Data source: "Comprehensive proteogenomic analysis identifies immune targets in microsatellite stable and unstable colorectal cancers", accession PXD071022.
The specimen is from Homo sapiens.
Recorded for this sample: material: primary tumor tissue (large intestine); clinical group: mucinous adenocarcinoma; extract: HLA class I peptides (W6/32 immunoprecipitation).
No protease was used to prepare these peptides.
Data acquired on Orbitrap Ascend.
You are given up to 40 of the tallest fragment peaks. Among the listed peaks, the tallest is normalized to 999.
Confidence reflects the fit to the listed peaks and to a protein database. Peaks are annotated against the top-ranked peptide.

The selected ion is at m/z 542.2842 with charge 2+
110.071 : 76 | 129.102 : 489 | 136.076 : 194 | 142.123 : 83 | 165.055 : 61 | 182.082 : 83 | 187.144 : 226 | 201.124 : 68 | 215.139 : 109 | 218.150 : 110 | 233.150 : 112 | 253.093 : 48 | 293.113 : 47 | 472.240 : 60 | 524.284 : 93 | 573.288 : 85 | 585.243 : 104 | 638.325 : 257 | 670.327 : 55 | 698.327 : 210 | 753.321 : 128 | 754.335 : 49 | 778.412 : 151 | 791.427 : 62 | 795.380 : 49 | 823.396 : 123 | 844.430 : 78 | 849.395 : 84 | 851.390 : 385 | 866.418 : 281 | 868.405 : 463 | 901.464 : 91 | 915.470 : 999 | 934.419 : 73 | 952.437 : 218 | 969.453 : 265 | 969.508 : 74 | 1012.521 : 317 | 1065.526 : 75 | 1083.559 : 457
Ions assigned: [(218.15, "y2 +KA"), (778.41, "y7"), (915.47, "y8 +H"), (1012.52, "y9 +P"), (866.42, "b8"), (201.12, "y2-17"), (849.40, "b8-17"), (1083.56, "parent"), (110.07, "immonium H")]
Top hit: APHDFANIKA - very high
Modified residues: none
Mass error: +2.7 ppm
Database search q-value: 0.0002
Source protein: Coatomer subunit beta (COPB1, P53618)
Location: 778-787
Taxon: Homo sapiens
Measured neutral mass: 1082.554 Da
Order taken from the database: D4-I8, K9-A10
Probable second peptide in the scan: LTDDKLSQY (2+), giving y1 182.08, b2 215.14, b5 573.29, y7 868.41, b8 901.46, y8 969.45